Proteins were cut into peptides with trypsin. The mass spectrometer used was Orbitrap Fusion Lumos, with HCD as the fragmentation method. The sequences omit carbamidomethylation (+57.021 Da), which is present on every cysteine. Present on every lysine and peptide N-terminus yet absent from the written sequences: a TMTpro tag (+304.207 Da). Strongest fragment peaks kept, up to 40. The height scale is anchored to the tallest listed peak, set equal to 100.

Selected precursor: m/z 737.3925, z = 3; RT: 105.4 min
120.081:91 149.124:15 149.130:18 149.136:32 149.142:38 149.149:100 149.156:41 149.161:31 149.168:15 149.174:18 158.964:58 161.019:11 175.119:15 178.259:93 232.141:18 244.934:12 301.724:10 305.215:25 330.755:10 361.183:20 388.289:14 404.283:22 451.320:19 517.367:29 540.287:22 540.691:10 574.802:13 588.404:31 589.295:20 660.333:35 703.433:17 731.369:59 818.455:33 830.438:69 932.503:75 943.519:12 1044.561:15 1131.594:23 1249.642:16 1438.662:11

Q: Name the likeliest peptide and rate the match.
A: VLADDNFSTIVAAVEEGR [99%]

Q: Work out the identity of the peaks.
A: 120.081: imm F, 175.119: y1, 232.141: y2, 305.215: cleaved tag, 361.183: y3, 404.283: b1, 517.367: b2, 588.404: b3, 589.295: y5, 660.333: y6, 703.433: b4, 731.369: y7, 818.455: b5, 830.438: y8, 932.503: b6, 943.519: y9, 1044.561: y10, 1131.594: y11, 1249.642: b9-H2O

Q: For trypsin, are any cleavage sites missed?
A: None present.

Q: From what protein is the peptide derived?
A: Sarcoplasmic/endoplasmic reticulum calcium ATPase 1 (Atp2a1, Q8R429), residues 734 to 751 (other genes whose proteins hold it: 1).

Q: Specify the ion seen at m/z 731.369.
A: At m/z 731.369 the ion is y7, which denotes the last 7 residues (AAVEEGR), charge 1+.